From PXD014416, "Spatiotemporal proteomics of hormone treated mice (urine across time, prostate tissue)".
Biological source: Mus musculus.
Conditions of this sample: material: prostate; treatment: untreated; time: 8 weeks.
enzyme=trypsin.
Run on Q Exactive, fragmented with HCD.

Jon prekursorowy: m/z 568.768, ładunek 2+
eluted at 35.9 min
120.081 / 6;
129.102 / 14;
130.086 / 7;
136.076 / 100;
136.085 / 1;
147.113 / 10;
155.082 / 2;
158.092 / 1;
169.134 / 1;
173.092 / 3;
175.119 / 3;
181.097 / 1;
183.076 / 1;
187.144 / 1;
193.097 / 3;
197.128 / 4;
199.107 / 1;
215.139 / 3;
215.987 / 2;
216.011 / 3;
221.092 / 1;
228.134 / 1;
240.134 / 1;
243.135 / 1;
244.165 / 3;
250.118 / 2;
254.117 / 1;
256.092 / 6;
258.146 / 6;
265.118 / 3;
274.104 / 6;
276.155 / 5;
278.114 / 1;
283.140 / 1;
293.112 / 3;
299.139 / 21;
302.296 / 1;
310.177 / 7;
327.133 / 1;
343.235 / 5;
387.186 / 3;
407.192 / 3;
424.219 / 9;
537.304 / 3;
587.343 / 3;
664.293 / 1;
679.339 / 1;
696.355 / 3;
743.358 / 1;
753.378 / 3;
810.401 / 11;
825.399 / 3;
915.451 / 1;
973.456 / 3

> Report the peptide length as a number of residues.
It has 9 residues.

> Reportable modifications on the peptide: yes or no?
The answer is no.

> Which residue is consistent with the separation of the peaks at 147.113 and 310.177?
Here the gap is 163.064, a match for tyrosine (Y) with its residue mass of 163.063.

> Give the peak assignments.
147.113 (y1) | 310.177 (y2) | 424.219 (y3) | 537.304 (y4) | 753.378 (y6) | 810.401 (y7) | 973.456 (y8) | 327.133 (b2) | 129.102 (y1-H2O) | 130.086 (y1-NH3) | 407.192 (y3-NH3) | 299.139 (a2) | 193.097 (int. YG-CO) | 215.139 (int. EI-CO) | 221.092 (int. YG) | 228.134 (int. IN) | 243.135 (int. EI) | 250.118 (int. NY-CO) | 256.092 (int. GSE-H2O) | 274.104 (int. GSE) | 278.114 (int. NY) | 387.186 (int. GSEI) | 136.076 (Imm-Y)

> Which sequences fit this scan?
  YYGSEINYK, near certain

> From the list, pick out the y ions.
y1, y2, y3, y4, y6, y7 and y8.

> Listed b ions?
b2.